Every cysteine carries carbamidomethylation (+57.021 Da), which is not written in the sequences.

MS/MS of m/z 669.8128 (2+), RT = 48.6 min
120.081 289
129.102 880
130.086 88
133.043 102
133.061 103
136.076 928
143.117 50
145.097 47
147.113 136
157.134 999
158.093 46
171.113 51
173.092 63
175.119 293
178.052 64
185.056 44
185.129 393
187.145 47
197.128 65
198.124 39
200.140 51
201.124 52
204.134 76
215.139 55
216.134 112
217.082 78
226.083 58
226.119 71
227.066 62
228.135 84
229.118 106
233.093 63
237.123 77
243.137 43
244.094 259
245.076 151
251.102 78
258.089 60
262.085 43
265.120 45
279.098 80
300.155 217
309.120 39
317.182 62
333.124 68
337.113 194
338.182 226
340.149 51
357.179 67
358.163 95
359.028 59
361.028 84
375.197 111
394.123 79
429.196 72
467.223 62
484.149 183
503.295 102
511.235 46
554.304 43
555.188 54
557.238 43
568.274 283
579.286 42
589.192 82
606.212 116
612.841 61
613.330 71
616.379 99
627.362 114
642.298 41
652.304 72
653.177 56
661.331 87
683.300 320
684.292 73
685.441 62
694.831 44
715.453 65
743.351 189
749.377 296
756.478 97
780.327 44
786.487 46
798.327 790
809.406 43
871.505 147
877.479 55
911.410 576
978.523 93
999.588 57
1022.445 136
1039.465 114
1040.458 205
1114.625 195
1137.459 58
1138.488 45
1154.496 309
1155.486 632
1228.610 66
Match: ALDQLDDTEYR (confidence 99%)
Modifications: none
Calculated monoisotopic mass: 1337.6099 Da
Intensity explained: 44%
Species: Dicentrarchus labrax
Residues the ladder does not order: A1-L2
Interpreted peaks: [(136.076, "imm Y"), (157.134, "a(2)"), (158.093, "y(1)-NH3"), (175.119, "y(1)"), (185.129, "b(2)"), (201.124, "internal LD-CO"), (217.082, "internal DT"), (229.118, "internal LD"), (244.094, "internal DQ"), (300.155, "b(3)"), (338.182, "y(2)"), (357.179, "internal LDQ"), (467.223, "y(3)"), (511.235, "y(8)-H2O^2+"), (568.274, "y(4)"), (683.300, "y(5)"), (798.327, "y(6)"), (911.410, "y(7)"), (1022.445, "y(8)-NH3"), (1039.465, "y(8)"), (1154.496, "y(9)")]

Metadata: Sample origin: Dicentrarchus labrax. Recorded for this sample: material: blood serum. Protein digestion was performed with trypsin. Data acquired on Orbitrap Exploris 480.